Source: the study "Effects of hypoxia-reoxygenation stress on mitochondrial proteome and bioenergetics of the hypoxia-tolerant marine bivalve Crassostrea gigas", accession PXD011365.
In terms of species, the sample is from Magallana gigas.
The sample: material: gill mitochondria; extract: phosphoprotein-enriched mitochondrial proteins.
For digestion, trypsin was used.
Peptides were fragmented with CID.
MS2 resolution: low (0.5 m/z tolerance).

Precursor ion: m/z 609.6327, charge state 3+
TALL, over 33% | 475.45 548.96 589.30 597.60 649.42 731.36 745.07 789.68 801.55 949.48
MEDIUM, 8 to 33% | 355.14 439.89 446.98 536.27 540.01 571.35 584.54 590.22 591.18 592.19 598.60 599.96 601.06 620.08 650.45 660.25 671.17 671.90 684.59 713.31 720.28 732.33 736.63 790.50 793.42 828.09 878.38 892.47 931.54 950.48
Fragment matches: 536.27 -> y4, 649.42 -> y5 +L, 892.47 -> y8 +N[Deamidated]GA, 446.98 -> y8^2+, 949.48 -> y9 +G, 475.45 -> y9^2+, 548.96 -> y10^2+ +F, 584.54 -> y11^2+ +A, 620.08 -> y12^2+ +A, 684.59 -> y13^2+ +E, 828.09 -> y16^2+ +SEA, 589.30 -> b6, 660.25 -> b7 +A, 731.36 -> b8 +A, 439.89 -> b9^2+ +F, 713.31 -> b8-H2O, 878.38 -> b9 or y17^2+, 590.22 -> b6 iso1, 650.45 -> y5 iso1, 732.33 -> b8 iso1, 950.48 -> y9 iso1
Proposed peptide: ATSEAEAAFGN[Deamidated]GALFLEK (confidence 0.95)
Chemical formula: C81H123N19O29
Calculated mass: 1825.8734 Da
Matched intensity: 55%
Cleavages seen: 9 of 17